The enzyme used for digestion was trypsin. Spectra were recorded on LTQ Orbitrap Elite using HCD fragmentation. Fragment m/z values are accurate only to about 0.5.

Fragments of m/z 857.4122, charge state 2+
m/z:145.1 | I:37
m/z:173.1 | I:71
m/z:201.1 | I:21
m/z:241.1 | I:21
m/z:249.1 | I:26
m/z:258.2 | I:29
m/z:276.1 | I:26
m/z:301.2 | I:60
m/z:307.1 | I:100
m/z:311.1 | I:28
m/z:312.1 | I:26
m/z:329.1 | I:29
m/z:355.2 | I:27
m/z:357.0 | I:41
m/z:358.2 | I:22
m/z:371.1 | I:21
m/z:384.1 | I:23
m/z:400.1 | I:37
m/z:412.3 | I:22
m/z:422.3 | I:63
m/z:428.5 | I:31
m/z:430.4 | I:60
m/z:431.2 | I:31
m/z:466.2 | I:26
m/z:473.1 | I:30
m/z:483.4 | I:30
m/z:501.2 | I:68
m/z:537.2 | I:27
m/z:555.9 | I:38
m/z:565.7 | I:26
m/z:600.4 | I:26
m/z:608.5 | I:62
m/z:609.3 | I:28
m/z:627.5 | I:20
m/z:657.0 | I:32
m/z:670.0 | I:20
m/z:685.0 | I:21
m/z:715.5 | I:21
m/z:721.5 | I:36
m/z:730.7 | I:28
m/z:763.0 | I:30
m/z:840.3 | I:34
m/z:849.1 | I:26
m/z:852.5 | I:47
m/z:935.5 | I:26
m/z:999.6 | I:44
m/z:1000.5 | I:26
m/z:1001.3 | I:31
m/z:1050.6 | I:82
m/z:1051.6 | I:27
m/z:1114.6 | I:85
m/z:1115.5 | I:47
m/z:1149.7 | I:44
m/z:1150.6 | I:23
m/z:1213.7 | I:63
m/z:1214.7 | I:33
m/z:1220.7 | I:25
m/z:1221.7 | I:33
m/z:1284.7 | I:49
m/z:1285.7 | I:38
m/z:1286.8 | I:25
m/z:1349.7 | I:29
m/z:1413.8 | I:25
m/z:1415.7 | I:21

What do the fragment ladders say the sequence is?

Precursor: m/z 857.4122; charge: 2+; neutral mass: 1712.810 Da.

For the y series, read from the C-terminus and start from water plus a proton (19.018):
y 422.3: +403.3 = an unassigned stretch
y 537.2: +114.9 = D
y 608.5: +71.3 = A
y 721.5: +113.0 = L/I
y 852.5: +131.0 = M
y 999.6: +147.1 = F
y 1114.6: +115.0 = D
y 1213.7: +99.1 = V
y 1284.7: +71.0 = A
y 1413.8: +129.1 = E
Gap between the last y ion and the whole peptide (MH+): 300.0 = a gap that could be H + Y, or N + W

Reading the b ions from the N-terminus, with a proton (1.007) as the start:
b2 173.1: +172.1 = a gap that could be A + T, or D + G
b3 301.2: +128.1 = K/Q
b4 430.4: +129.2 = E
b5 501.2: +70.8 = A
b6 600.4: +99.2 = V
b7 715.5: +115.1 = D

These steps get as far as (172.1 Da)(K/Q)EAVDFMLAD(403.3 Da), leaving the gaps open. Read L as L or I.

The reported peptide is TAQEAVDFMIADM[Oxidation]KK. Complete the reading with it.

Gap 172.1 -> TA (172.085)
Gap 403.3 -> M[Oxidation]KK (403.225)
Whole peptide: calculated 1712.811 Da, measured 1712.810.

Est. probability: 99%
Explained peaks: y3+ at 422.3; y4+ at 537.2; y5+ at 608.5; y6+ at 721.5; y7+ at 852.5; y8+ at 999.6; y9+ at 1114.6; y10+ at 1213.7; y11+ at 1284.7; y12+ at 1413.8; b2+ at 173.1; b3+ at 301.2; b4+ at 430.4; b5+ at 501.2; b6+ at 600.4; b7+ at 715.5; y2-NH3+ at 258.2; b4-H2O+ at 412.3; b5-H2O+ at 483.4; a2+ at 145.1; y5+ isotope at 609.3; y8+ isotope at 1000.5; y9+ isotope at 1115.5; y10+ isotope at 1214.7; y11+ isotope at 1285.7